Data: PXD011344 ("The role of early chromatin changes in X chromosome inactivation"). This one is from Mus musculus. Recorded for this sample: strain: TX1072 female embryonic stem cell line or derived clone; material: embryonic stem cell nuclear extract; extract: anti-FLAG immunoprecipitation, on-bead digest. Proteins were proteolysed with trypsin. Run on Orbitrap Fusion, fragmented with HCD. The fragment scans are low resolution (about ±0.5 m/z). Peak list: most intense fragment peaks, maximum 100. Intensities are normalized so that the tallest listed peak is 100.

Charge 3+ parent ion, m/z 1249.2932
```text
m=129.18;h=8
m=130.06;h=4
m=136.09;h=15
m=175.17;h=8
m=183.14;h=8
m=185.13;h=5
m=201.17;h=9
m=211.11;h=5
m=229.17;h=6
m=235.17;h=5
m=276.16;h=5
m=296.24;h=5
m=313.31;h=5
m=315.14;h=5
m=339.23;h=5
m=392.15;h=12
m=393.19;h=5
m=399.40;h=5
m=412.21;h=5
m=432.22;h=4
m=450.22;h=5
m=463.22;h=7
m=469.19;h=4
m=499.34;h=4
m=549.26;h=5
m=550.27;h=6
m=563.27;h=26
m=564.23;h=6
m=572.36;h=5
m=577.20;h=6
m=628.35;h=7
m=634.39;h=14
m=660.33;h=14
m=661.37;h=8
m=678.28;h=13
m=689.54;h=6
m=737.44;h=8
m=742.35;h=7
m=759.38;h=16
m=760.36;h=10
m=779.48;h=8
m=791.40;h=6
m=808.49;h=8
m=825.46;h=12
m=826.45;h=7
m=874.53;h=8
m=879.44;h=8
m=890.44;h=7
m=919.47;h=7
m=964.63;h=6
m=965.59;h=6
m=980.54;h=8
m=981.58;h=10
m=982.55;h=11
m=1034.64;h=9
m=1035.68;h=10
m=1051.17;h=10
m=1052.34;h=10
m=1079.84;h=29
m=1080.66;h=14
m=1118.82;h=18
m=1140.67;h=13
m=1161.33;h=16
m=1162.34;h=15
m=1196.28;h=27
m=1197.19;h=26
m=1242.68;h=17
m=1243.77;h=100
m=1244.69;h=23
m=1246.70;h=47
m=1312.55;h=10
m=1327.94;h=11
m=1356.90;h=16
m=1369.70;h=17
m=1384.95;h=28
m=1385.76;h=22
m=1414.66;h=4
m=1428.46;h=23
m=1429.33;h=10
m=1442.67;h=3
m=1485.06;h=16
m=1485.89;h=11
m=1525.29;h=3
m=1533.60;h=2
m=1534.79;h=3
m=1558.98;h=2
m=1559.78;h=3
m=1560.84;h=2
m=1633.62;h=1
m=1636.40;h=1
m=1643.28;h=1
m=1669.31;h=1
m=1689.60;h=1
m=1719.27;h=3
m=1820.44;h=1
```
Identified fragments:
- 563.27: y5
- 634.39: y6 +A
- 919.47: y9 +TAL
- 1079.84: y20^2+
- 1161.33: y21^2+ +Y
- 1327.94: y24^2+ +TTM
- 1384.95: y26^2+ +GG
- 1428.46: y27^2+ +S
- 1485.06: y28^2+ +L
- 1118.82: y32^3+
- 229.17: b2 +DL
- 392.15: b3 +Y
- 463.22: b4 +A
- 577.20: b5 +N
- 678.28: b6 +T
- 890.44: b8 +VL
- 1034.64: b10 +SG
- 129.18: y1-H2O
- 1525.29: y29-H2O^2+
- 211.11: b2-H2O
- 660.33: b6-H2O
- 759.38: b7-H2O
- 201.17: a2
- 549.26: a5
- 1243.77: prec-NH3^3+
- 136.09: Y immonium
- 564.23: y5 13C
- 661.37: b6-H2O 13C
Shortlist:
1) DLYANTVLSGGTTMYPGIADRMQKEITALAPSTMK at M+1 (65%)
2) DLYANTVLSGGTTMYPGIADRMQ(+0.98)KEITALAPSTMK (10%)
3) DLYANTVLSGGTTMYPGLADRMQ(+0.98)KEITALAPSTMK (10%)
Neutral mass: 3744.858 Da (M+1 peak)